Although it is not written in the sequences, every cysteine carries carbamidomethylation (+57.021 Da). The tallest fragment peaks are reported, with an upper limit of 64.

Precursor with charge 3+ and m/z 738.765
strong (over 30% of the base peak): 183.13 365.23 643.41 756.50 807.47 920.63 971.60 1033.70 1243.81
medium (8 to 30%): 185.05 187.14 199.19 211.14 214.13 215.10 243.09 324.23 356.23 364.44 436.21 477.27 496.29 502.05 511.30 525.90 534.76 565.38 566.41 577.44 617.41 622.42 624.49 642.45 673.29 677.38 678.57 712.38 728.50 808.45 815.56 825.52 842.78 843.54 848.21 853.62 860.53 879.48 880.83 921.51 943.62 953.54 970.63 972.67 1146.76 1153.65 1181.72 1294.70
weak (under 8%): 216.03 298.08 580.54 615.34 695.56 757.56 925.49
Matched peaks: 365.23 (y3 +PLK(+8.01)), 436.21 (y4 +A), 565.38 (y5 +E), 678.57 (y6 +L), 807.47 (y7 +E), 920.63 (y8 +L), 1033.70 (y9 +L), 1146.76 (y10 +I), 1243.81 (y11 +P), 622.42 (y11++), 496.29 (b4), 643.41 (b5 +F), 756.50 (b6 +L), 843.54 (b7 +S), 971.60 (b8 +Q), 534.76 (b9++ +P), 1181.72 (b10 +I), 1294.70 (b11 +L), 925.49 (b16++), 953.54 (b8-H2O), 525.90 (b9-H2O++), 695.56 (b12-H2O++), 615.34 (a5), 728.50 (a6), 815.56 (a7), 943.62 (a8), 183.13 (y3++ or b3-H2O++), 825.52 (b7-H2O or b14++), 757.56 (b6 M+1), 808.45 (y7 M+1), 921.51 (y8 M+1), 972.67 (b8 M+1)
Possible identities:
1) SR(+10.01)EIFLSQPILLELEAPLK(+8.01)	99%
PTMs: a heavy SILAC label on R2 and a heavy SILAC label on K19 | Formula: C90[13C]12H170N18[15N]6O29 | Theoretical neutral mass: 2213.2790 Da | Intensity explained: 71% | Backbone bonds with an ion: 13 of 18 | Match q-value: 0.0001 | Neutral mass: 2213.273 Da

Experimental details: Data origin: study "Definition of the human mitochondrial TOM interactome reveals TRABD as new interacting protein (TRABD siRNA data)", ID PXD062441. The sample is from Homo sapiens. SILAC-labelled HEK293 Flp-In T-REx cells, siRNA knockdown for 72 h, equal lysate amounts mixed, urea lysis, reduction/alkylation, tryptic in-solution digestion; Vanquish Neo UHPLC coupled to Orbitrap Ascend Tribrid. The sample: strain: HEK293 Flp-In T-REx; material: whole cell lysate; medium: SILAC DMEM high glucose with 10% dialyzed FBS; time: 72 h after siRNA transfection; silac mix: TRABD siRNA versus non-targeting siRNA. The protease here was trypsin. Spectra were acquired by HCD fragmentation; the instrument was Orbitrap Ascend. Expect fragment mass errors of up to 0.5 m/z.